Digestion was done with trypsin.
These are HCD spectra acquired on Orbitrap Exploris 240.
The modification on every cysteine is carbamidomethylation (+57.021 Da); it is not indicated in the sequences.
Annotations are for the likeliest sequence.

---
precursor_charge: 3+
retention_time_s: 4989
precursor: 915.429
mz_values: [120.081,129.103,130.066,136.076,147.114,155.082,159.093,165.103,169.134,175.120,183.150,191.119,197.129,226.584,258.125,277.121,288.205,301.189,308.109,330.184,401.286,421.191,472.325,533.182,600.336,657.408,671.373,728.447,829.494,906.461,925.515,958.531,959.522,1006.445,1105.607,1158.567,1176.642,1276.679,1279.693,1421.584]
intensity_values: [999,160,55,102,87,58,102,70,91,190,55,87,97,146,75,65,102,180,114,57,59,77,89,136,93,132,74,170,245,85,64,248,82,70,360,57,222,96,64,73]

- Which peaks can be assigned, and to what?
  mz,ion
175.120,y1
288.205,y2
401.286,y3
472.325,y4
657.408,y6
728.447,y7
829.494,y8
958.531,y9
1105.607,y10
1176.642,y11
308.109,b2
421.191,b3
1006.445,b10
1421.584,b14
277.121,FE internal
120.081,immonium F

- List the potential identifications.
  1. FCLADAGDGVDDANFAFETANAAILR | very strong, 99%

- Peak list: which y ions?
  y1, y2, y3, y4, y6, y7, y8, y9, y10 and y11.